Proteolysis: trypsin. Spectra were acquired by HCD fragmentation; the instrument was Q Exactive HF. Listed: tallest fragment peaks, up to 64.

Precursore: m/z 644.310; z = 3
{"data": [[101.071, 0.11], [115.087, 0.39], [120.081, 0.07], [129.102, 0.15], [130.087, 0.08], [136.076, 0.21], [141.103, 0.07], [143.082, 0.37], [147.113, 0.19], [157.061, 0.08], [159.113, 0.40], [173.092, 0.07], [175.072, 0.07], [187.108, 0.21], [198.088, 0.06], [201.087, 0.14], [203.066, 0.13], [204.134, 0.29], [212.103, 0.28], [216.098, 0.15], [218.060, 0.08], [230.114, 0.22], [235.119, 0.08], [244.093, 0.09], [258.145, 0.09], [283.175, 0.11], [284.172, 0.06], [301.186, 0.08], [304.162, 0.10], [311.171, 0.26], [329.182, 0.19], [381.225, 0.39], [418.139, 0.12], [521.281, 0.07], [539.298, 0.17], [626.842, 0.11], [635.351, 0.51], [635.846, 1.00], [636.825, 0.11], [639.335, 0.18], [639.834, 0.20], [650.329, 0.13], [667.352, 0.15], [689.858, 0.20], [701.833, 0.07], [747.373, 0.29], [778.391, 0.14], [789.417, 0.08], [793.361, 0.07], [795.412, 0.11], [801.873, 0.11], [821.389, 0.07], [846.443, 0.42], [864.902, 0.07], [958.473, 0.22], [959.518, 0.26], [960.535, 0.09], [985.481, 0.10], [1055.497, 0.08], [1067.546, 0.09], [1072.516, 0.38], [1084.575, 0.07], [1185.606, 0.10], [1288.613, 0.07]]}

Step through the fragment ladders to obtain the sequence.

The 3+ precursor at m/z 644.310 corresponds to a neutral mass of 1929.908 Da.

y ladder, starting at 19.018 for water plus a proton, read from the C-terminus:
y1 147.113: +128.095 = K
y2 284.172: +137.059 = H
y3 381.225: +97.053 = P
y5 539.298: +158.073 = tentatively A + S, or G + T, order unknown
y6 667.352: +128.054 = Q
y7 795.412: +128.060 = Q
y8 958.473: +163.061 = Y
y9 1072.516: +114.043 = N
y10 1185.606: +113.090 = L/I
y11 1288.613: +103.007 = C
Interval from the last y ion to the full peptide (MH+): 642.30 = residues left unassigned

The b series is read from the N-terminus and starts from a proton (1.007):
b2 143.082: +142.075 = perhaps A + A
b3 230.114: +87.032 = S
b4 329.182: +99.068 = V

Across the two ladders, b 329.182 to the complement of y 1288.613: 314.13 = tentatively Q + W, order unknown

What the steps support is [142.075]SV[314.13]CLNYQQ[158.073]PHK; they leave the rest open. Mass does not tell L from I, so L stands for either.

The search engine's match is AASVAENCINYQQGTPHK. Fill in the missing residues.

Gap 142.075 -> AA (142.074)
Gap 314.13 -> AEN (314.123)
Gap 158.073 -> GT (158.069)
Whole peptide: calculated 1929.900 Da, measured 1929.908.

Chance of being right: 0.99
Annotation: 101.071 -> imm(Q), 115.087 -> a2+, 129.102 -> y1-H2O+, 130.087 -> y1-NH3+, 136.076 -> imm(Y), 143.082 -> b2+, 147.113 -> y1+, 159.113 -> internal-SV-CO, 173.092 -> internal-AE-CO, 187.108 -> internal-SV, 201.087 -> internal-AE, 212.103 -> b3-H2O+, 216.098 -> internal-EN-CO, 218.060 -> internal-NC, 230.114 -> b3+, 235.119 -> internal-PH, 244.093 -> internal-EN, 258.145 -> internal-ASV, 284.172 -> y2+, 301.186 -> a4+, 311.171 -> b4-H2O+, 329.182 -> b4+, 381.225 -> y3+, 418.139 -> internal-AENC, 521.281 -> y5-H2O+, 539.298 -> y5+, 650.329 -> y6-NH3+, 667.352 -> y6+, 701.833 -> y12++, 778.391 -> y7-NH3+, 793.361 -> y14-NH3++, 795.412 -> y7+, 801.873 -> y14++, 958.473 -> y8+, 1055.497 -> y9-NH3+, 1072.516 -> y9+, 1185.606 -> y10+, 1288.613 -> y11+